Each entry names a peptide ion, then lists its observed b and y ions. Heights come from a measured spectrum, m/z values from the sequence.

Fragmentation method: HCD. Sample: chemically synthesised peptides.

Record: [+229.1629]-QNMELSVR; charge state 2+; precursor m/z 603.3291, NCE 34
175.119 / 1.000 y1+;
732.355 / 0.920 b4+;
274.187 / 0.420 y2+;
472.272 / 0.330 b2+;
932.471 / 0.280 b6+;
358.229 / 0.230 b1+;
845.439 / 0.210 b5+;
474.303 / 0.190 y4+;
848.429 / 0.170 y7+;
734.387 / 0.120 y6+;
361.219 / 0.070 y3+

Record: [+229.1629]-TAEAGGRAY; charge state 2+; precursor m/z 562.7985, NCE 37
531.298 / 1.000 b3+;
594.299 / 0.920 y6+;
436.743 / 0.910 b7++;
794.379 / 0.700 y8+;
602.335 / 0.580 b4+;
716.378 / 0.480 b6+;
659.356 / 0.450 b5+;
182.081 / 0.440 y1+;
331.218 / 0.380 b1+;
253.118 / 0.280 y2+;
723.342 / 0.280 y7+;
402.255 / 0.250 b2+;
472.262 / 0.210 b8++;
523.262 / 0.160 y5+;
466.241 / 0.040 y4+;
409.219 / 0.030 y3+

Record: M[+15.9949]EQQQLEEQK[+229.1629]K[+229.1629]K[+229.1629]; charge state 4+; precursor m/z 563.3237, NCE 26
658.737 / 1.000 y10+++;
616.050 / 0.740 y9+++;
573.364 / 0.650 y8+++;
530.678 / 0.510 y7+++;
492.983 / 0.480 y6+++;
701.751 / 0.300 y11+++;
277.085 / 0.230 b2+;
449.969 / 0.230 y5+++;
405.144 / 0.190 b3+;
533.202 / 0.080 b4+;
406.955 / 0.060 y4+++;
364.269 / 0.050 y3+++;
376.276 / 0.050 y1+

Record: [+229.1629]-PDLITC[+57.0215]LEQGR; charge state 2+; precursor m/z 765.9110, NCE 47
442.250 / 1.000 b2+;
555.334 / 0.430 b3+;
175.119 / 0.350 y1+;
360.199 / 0.300 y3+;
668.418 / 0.190 b4+;
232.140 / 0.120 y2+;
1089.572 / 0.110 y9+;
769.466 / 0.080 b5+;
489.242 / 0.070 y4+;
602.326 / 0.050 y5+;
929.496 / 0.050 b6+;
762.356 / 0.040 y6+;
863.404 / 0.040 y7+;
976.488 / 0.030 y8+;
327.223 / 0.010 b1+;
1042.580 / 0.010 b7+;
1204.599 / 0.010 y10+

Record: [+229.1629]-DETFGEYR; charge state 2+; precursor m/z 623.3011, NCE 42
175.119 / 1.000 y1+;
338.182 / 0.950 y2+;
345.197 / 0.380 b1+;
575.287 / 0.350 b3+;
779.377 / 0.290 b5+;
474.240 / 0.270 b2+;
901.405 / 0.190 y7+;
908.420 / 0.190 b6+;
722.356 / 0.150 b4+;
772.362 / 0.120 y6+;
671.315 / 0.080 y5+;
524.246 / 0.060 y4+;
467.225 / 0.020 y3+

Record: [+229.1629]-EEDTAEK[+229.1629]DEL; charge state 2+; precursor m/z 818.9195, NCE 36
603.282 / 1.000 b3+;
688.851 / 0.700 b8++;
359.213 / 0.440 b1+;
1034.557 / 0.360 y7+;
904.410 / 0.340 b6+;
753.372 / 0.300 b9++;
704.330 / 0.280 b4+;
488.255 / 0.270 b2+;
733.429 / 0.240 y4+;
631.337 / 0.200 b7++;
775.367 / 0.160 b5+;
862.472 / 0.120 y5+;
933.509 / 0.120 y6+;
1278.626 / 0.120 y9+;
1149.584 / 0.060 y8+

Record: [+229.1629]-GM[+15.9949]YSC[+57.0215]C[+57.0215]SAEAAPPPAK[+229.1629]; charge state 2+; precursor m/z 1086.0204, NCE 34
738.471 / 1.000 y5+;
641.418 / 0.310 y4+;
544.366 / 0.160 y3+;
376.276 / 0.120 y1+;
1433.570 / 0.110 b11+;
809.508 / 0.090 y6+;
880.545 / 0.050 y7+;
1362.533 / 0.050 b10+;
1291.495 / 0.030 b9+;
287.192 / 0.020 b1+;
434.227 / 0.020 b2+;
684.322 / 0.020 b4+;
844.353 / 0.020 b5+;
1009.588 / 0.020 y8+;
1162.453 / 0.020 b8+;
447.313 / 0.010 y2+;
597.290 / 0.010 b3+